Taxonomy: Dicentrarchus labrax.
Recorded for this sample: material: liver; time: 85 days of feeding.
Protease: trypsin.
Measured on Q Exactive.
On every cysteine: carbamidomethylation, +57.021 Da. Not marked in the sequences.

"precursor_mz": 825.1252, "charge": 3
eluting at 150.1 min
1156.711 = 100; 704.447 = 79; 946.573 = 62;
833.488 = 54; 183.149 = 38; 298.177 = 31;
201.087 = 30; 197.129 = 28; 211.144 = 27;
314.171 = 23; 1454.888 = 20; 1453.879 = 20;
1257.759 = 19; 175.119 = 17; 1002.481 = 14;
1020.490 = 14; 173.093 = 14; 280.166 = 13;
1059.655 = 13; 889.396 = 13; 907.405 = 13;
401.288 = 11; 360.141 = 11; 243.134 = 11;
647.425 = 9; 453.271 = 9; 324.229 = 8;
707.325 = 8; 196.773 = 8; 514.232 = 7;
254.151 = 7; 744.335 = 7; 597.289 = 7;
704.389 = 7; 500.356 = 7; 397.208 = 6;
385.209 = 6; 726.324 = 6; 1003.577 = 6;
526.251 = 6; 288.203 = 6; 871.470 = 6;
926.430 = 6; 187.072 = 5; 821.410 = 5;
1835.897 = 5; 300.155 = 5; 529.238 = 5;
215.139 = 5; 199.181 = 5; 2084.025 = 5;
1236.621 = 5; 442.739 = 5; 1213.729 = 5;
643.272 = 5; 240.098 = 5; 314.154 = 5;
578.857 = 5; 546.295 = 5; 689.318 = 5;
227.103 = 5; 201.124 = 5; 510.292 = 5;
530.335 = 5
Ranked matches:
* AELATEEYLPVTPILEGFVILR [99%]
Intensity explained: 84%; Cleavages seen: 17 of 21; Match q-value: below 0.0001; Residues whose order the peaks leave open: A1-E2, T5-E7, P10-V11
Marked peaks: y10 1156.711 | y6 704.447 | y8 946.573 | y7 833.488 | LP-28 internal 183.149 | PVT internal 298.177 | b2 201.087 | PV internal 197.129 | LP internal 211.144 | b3 314.171 | y13 M+1 1454.888 | y13 1453.879 | y11 1257.759 | y1 175.119 | b9-18 1002.481 | b9 1020.490 | a2 173.093 | PVT-18 internal 280.166 | y9 1059.655 | b8-18 889.396 | b8 907.405 | y3 401.288 | TEE internal 360.141 | EL internal 243.134 | y5 647.425 | PILE internal 453.271 | PIL internal 324.229 | b7 744.335 | b6-18 597.289 | y4 500.356 | b4 385.209 | y2 288.203 | EG internal 187.072 | LEG internal 300.155 | EL-28 internal 215.139 | y10(2+) 578.857 | VT internal 201.124 | PILEG internal 510.292 | y9(2+) 530.335